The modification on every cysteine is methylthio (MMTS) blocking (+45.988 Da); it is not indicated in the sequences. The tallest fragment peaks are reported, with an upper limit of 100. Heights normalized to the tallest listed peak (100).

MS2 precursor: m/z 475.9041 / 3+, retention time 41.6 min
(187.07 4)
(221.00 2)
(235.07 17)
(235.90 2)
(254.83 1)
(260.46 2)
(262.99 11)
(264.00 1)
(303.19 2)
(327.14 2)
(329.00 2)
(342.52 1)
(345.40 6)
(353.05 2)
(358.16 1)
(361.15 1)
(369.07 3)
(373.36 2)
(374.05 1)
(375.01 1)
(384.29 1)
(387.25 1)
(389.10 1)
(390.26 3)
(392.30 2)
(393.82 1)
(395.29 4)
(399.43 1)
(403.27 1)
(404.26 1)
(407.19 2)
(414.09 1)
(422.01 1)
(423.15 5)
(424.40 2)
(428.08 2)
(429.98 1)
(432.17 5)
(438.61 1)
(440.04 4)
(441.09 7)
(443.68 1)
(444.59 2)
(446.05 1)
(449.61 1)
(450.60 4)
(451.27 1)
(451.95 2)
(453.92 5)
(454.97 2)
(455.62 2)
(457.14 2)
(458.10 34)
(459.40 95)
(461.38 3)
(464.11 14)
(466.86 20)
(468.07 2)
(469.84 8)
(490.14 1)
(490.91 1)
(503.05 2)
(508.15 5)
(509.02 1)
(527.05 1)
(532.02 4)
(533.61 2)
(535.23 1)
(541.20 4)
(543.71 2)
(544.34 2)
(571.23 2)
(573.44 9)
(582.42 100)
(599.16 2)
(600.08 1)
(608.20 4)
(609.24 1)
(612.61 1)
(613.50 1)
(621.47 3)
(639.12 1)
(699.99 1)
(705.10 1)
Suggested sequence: CITRPETAYGLR
Posterior probability: 99%
Elemental formula: C60H100N18O18S2
Precursor error: +0.0 ppm
Intensity explained: 55%
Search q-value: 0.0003
Measured neutral mass: 1424.690 Da
Peak annotations: y4 at 508.15, y8^2+ at 453.92, y10^2+ at 582.42, b2 at 262.99, b7^2+ at 424.40, b8^2+ at 459.40, b9^2+ at 541.20, y10-H2O^2+ at 573.44, a2 at 235.07, parent-H2O^3+ at 469.84, y4 isotope at 509.02

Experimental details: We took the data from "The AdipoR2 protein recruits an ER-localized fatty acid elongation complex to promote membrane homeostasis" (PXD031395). The study covers Caenorhabditis elegans and Homo sapiens. Sample conditions: material: whole worms; extract: anti-HA immunoprecipitate; method: Orbitrap Fusion, CID ion trap. Proteins were cut into peptides with trypsin. Fragmented using CID. MS2 resolution: low (0.5 m/z tolerance).